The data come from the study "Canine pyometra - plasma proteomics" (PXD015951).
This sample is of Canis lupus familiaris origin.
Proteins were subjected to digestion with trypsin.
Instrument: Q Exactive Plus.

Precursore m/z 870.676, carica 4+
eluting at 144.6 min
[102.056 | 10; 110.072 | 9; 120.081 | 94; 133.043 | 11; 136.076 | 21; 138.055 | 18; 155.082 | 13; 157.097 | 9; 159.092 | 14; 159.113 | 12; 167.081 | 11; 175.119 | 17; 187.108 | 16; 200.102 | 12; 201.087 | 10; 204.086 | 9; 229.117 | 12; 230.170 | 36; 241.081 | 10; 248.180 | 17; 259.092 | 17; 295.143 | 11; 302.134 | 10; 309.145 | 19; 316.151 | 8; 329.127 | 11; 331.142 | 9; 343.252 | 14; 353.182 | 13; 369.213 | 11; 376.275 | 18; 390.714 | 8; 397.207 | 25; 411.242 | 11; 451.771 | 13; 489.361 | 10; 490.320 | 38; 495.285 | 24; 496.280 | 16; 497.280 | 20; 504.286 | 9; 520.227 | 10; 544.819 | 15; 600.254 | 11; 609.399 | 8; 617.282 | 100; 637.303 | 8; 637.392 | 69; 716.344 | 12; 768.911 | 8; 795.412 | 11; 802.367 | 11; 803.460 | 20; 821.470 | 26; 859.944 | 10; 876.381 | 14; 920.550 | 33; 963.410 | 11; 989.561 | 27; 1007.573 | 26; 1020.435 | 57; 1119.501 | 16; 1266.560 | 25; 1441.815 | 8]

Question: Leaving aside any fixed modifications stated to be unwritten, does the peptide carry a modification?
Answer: Affirmative: a TMT 6/10/11-plex tag on the N-terminus, carbamidomethylation on C23 and carbamidomethylation on C26.

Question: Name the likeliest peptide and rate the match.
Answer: (tmt)-IFFPSVSVEEATAEMAQFFVGSC(cam)VPC(cam)ANR, 99%

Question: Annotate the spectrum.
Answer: 102.056 imm. E; 120.081 imm. F; 133.043 imm. C(cam); 157.097 internal VG; 159.113 internal SV-CO; 175.119 y1; 187.108 internal SV; 200.102 internal AQ; 201.087 internal EA; 229.117 internal VE; 230.170 intact tag; 241.081 internal EE-H2O; 259.092 internal EE; 295.143 internal FF; 302.134 internal EAT; 309.145 y5^2; 316.151 internal SVE; 329.127 internal PC(cam)A; 331.142 internal MAQ; 343.252 b1; 490.320 b2; 520.227 y4; 600.254 y5-NH3; 609.399 a3; 617.282 y5; 637.392 b3; 716.344 y6; 803.460 b5-H2O; 821.470 b5; 876.381 y7; 920.550 b6; 963.410 y8; 989.561 b7-H2O; 1007.573 b7; 1020.435 y9; 1119.501 y10; 1266.560 y11

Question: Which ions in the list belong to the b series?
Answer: b1, b2, b3, b5, b6 and b7.

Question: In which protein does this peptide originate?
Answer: Transferrin-like domain-containing protein (LOC477072, A0A8I3SCJ9), residues 154 to 182 (shared; other genes: 1).

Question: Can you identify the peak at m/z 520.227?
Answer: That peak, m/z 520.227, is y4: the last 4 residues (CANR), charge 1+.

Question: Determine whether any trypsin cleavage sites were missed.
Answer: There are none.